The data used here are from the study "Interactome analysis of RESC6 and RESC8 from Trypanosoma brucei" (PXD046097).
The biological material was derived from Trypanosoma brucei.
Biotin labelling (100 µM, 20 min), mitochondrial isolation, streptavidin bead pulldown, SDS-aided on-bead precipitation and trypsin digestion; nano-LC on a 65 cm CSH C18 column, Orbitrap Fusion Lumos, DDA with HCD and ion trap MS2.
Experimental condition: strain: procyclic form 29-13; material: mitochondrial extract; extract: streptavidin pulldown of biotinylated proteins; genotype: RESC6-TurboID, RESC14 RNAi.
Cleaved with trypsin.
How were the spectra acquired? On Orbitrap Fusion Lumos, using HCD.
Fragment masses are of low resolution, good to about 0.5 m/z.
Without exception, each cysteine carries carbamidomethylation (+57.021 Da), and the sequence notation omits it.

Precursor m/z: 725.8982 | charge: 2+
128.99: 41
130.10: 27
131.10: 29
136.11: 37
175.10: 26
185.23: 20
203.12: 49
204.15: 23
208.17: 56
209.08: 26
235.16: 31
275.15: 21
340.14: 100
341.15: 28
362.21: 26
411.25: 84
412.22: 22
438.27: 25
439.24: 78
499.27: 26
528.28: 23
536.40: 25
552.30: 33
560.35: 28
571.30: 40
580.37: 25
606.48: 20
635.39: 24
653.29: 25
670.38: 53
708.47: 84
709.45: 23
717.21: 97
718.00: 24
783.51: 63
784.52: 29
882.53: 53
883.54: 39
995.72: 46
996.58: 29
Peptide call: QPMVIVLGNHSAGK, probability 0.99
Modifications: none | Precursor mass error: +3.9 ppm | Share of listed intensity explained: 49% | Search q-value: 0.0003 | Protein: Dynamin-type G domain-containing protein (Tb07.22O10.400, Q57XN3) | Measured neutral mass: 1449.782 Da | Order not fixed by the main ion series: Q1-V4, G8-N9, G13-K14
Fragment annotation:
mz,ion
204.15,y2
208.17,b2-H2O
275.15,y3
340.14,b3-NH3
362.21,y4
438.27,b4-H2O
439.24,b4-NH3
499.27,y5
552.30,b5-NH3
670.38,y7
717.21,parent-H2O++
783.51,y8
784.52,y8 iso1
882.53,y9
995.72,y10
996.58,y10 iso1